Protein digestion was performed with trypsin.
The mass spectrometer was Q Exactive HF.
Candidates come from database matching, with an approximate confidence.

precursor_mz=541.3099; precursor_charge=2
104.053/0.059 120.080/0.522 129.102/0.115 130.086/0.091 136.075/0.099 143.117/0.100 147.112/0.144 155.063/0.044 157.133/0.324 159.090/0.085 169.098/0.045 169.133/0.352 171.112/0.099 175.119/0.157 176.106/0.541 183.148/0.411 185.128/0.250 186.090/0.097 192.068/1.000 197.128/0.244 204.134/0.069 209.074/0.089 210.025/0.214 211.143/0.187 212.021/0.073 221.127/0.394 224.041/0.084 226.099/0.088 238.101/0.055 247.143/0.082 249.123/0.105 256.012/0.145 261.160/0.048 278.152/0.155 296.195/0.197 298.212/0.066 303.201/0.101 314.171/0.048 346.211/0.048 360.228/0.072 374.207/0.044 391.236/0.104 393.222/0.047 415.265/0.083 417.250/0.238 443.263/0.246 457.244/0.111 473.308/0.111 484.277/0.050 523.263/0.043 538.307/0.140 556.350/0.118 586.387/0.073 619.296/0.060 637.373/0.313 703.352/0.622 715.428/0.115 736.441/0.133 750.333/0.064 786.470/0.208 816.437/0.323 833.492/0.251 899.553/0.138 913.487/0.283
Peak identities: 120.080: immonium F, 221.127: a2, 637.373: y5, 833.492: y7, 443.263: internal PVVF, 417.250: y7++, 296.195: internal PVV, 278.152: y2, 147.112: y1, 538.307: y4, 736.441: y6, 556.350: internal PVVFI, 129.102: y1-H2O, 249.123: b2, 391.236: y3, 130.086: y1-NH3, 360.228: internal VFI, 104.053: immonium M, 346.211: internal VVF, 374.207: y3-NH3
Likeliest peptide: FTPVVFIMK
Match probability: 99%
PTMs: none; Formula: C54H84N10O11S; Precursor error: +1.0 ppm; Backbone bonds with an ion: 7 of 8; Stretches of unproven order: F1-T2
Likely co-fragmented peptide: VAPLYFAFR/2 at m/z 542.30, with 171.112: b2, 175.119: y1, 393.222: y3, 703.352: y5, 816.437: y6, 913.487: y7